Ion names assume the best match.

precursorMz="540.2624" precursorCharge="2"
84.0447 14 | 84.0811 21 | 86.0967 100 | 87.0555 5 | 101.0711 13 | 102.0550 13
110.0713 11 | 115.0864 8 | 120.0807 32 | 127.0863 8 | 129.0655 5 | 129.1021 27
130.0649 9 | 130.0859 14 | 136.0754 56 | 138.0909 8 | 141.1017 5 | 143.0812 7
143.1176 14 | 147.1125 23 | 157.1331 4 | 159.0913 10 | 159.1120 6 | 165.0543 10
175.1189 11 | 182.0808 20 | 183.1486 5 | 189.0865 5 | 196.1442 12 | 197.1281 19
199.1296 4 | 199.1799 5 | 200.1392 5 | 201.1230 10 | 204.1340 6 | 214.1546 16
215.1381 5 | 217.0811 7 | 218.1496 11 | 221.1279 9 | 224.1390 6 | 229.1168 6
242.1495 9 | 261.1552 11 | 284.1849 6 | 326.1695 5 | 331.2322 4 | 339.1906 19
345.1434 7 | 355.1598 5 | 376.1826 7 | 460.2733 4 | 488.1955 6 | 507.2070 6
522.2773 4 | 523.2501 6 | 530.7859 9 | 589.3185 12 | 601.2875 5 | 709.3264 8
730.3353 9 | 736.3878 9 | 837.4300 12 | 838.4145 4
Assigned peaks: 84.04 -> E-H2O immonium; 84.08 -> K-NH3 immonium; 102.06 -> E immonium; 115.09 -> a2; 120.08 -> F immonium; 129.10 -> y1-H2O; 130.09 -> y1-NH3; 143.08 -> b2; 147.11 -> y1; 159.09 -> W immonium; 204.13 -> y2; 214.15 -> a3; 224.14 -> b3-H2O; 242.15 -> b3; 376.18 -> y3; 523.25 -> y4; 709.33 -> y5
Sequences that fit:
  AAVEWFD(+57.02)GK (75%)
  anything else (25%)

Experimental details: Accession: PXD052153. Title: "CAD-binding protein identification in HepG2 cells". This one is from Homo sapiens. Sample details: strain: HepG2; material: cell lysate; genotype: stable expression of FLAG-tagged CAD; treatment: pull-down with bait FLAG-CAD; extract: anti-FLAG M2 affinity purification, on-bead tryptic digest. Proteins were cut into peptides with trypsin. Recorded with HCD fragmentation (instrument: Q Exactive).